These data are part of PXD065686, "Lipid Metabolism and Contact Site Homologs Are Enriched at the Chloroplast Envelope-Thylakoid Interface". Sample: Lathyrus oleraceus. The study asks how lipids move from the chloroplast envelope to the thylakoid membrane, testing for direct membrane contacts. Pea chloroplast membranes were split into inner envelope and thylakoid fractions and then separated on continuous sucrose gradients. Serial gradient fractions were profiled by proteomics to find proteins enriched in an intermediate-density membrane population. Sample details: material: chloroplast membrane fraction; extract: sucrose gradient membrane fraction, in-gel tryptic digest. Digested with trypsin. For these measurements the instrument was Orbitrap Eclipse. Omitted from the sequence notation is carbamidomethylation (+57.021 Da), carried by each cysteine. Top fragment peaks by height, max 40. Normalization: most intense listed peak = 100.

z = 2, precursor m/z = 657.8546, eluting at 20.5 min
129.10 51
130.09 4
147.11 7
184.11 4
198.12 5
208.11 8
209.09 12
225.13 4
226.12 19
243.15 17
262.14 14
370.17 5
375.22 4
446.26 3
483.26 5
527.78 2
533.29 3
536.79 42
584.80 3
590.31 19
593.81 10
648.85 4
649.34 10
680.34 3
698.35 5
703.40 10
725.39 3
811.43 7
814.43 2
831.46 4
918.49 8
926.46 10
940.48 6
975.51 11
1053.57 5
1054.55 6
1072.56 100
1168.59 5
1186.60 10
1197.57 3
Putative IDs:
* KNPGSQIGSAIDK, probability 0.99
Modified residues: none | Elemental formula: C55H95N17O20 | Precursor error: +0.5 ppm | Share of listed intensity explained: 88% | Cleavages seen: 12 of 12 | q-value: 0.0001
Peak annotations: 1072.56 [y11] | 129.10 [y1-H2O] | 536.79 [y11(2+)] | 590.31 [y6] | 226.12 [b2-NH3] | 243.15 [b2] | 262.14 [y2] | 975.51 [y10] | 703.40 [y7] | 649.34 [parent-NH3(2+)] | 1186.60 [y12] | 593.81 [y12(2+)] | 918.49 [y9] | 147.11 [y1] | 940.48 [b10] | 1054.55 [y11-H2O] | 483.26 [internal PGSQI] | 370.17 [internal PGSQ] | 1053.57 [b11] | 1168.59 [b12] | 225.13 [b2-H2O] | 375.22 [y3] | 831.46 [y8] | 648.85 [parent-H2O(2+)] | 130.09 [y1-NH3] | 533.29 [y5] | 446.26 [y4] | 725.39 [b7] | 584.80 [b12(2+)] | 527.78 [y11-H2O(2+)] | 814.43 [y8-NH3]